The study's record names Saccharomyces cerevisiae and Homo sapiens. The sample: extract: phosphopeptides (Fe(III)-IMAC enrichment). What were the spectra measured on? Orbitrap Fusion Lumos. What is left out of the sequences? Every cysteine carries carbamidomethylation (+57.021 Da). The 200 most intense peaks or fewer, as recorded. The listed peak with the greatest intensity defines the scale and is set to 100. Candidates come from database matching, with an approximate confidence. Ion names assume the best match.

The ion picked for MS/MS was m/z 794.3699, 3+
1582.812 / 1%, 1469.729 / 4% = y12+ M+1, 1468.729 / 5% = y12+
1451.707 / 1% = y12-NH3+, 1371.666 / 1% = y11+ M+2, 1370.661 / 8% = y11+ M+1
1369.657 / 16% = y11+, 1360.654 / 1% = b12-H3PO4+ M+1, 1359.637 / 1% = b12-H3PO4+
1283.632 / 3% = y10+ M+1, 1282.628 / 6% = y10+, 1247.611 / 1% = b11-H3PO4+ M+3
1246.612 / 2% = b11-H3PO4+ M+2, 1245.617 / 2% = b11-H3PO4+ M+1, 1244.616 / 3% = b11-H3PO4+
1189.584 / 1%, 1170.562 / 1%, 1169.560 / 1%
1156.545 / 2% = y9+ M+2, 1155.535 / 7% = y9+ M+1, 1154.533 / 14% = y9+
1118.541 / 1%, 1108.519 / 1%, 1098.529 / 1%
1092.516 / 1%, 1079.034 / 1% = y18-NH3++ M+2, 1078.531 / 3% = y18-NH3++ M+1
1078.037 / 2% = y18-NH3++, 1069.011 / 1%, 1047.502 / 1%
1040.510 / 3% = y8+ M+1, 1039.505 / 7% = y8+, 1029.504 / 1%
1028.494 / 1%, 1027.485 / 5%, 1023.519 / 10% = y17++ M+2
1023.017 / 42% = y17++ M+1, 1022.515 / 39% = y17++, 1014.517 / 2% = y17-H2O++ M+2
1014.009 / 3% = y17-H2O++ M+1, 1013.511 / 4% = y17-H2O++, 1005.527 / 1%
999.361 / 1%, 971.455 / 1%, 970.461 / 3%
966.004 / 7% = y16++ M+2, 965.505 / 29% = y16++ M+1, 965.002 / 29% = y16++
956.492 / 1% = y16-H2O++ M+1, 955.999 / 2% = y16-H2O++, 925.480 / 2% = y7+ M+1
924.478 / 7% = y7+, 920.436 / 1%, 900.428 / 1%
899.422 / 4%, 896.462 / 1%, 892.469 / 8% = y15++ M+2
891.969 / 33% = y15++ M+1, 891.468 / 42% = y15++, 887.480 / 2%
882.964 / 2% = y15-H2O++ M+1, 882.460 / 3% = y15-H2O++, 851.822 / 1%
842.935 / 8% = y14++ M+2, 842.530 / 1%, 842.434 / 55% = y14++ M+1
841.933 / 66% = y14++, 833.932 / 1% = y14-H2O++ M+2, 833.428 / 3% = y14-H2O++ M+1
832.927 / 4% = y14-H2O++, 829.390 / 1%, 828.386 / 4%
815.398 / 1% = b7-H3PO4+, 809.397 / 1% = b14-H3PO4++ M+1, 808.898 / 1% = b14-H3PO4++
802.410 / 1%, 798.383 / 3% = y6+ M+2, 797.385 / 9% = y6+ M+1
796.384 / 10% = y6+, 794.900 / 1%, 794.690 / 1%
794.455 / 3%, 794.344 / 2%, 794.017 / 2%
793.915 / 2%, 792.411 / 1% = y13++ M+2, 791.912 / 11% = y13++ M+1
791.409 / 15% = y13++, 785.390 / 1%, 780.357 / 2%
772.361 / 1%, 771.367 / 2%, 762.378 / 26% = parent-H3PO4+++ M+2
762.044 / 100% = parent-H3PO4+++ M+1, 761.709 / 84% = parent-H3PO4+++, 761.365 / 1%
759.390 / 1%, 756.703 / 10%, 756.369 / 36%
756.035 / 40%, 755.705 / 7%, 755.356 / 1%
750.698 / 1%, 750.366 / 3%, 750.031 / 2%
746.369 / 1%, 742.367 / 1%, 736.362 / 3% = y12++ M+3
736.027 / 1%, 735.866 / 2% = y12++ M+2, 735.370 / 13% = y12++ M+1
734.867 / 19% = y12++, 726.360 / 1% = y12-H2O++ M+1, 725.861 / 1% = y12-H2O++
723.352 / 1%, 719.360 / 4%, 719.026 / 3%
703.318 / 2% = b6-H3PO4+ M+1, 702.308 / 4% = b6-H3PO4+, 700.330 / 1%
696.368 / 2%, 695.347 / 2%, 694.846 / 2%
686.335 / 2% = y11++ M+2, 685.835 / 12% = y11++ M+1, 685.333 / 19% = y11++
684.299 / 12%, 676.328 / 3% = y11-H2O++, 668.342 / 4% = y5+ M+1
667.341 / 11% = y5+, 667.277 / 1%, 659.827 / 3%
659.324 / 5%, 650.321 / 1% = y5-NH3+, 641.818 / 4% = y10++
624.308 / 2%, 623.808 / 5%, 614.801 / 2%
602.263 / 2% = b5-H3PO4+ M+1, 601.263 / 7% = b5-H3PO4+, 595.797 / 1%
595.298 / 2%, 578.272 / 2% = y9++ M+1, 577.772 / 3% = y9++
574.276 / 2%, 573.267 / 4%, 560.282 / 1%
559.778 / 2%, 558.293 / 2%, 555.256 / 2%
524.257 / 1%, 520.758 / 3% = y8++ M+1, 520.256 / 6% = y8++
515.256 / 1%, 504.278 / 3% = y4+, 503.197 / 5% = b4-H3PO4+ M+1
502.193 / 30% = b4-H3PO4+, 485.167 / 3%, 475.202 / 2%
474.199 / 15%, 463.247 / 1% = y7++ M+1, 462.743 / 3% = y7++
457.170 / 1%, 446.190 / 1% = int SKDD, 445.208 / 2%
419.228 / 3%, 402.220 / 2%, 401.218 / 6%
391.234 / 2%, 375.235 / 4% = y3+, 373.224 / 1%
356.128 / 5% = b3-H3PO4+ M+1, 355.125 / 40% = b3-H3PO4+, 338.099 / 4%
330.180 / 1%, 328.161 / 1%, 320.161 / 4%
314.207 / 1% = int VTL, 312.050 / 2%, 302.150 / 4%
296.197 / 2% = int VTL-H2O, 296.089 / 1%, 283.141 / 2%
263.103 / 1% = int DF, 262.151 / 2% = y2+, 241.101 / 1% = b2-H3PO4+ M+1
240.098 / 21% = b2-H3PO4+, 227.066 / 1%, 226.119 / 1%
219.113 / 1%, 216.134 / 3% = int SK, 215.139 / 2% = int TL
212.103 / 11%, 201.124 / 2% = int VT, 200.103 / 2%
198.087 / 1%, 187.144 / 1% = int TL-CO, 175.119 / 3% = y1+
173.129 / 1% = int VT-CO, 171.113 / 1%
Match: [+42.0106]-S[+79.9663]QDFVTLVSKDDKEYEISR
ID confidence: near certain
PTMs: acetylation on the N-terminus and phosphorylation on S1 | Theoretical neutral mass: 2380.0836 Da | Precursor mass error: +1.8 ppm | Backbone bonds with an ion: 17 of 18 | Observed mass: 2380.088 Da | Stretches of unproven order: S1-Q2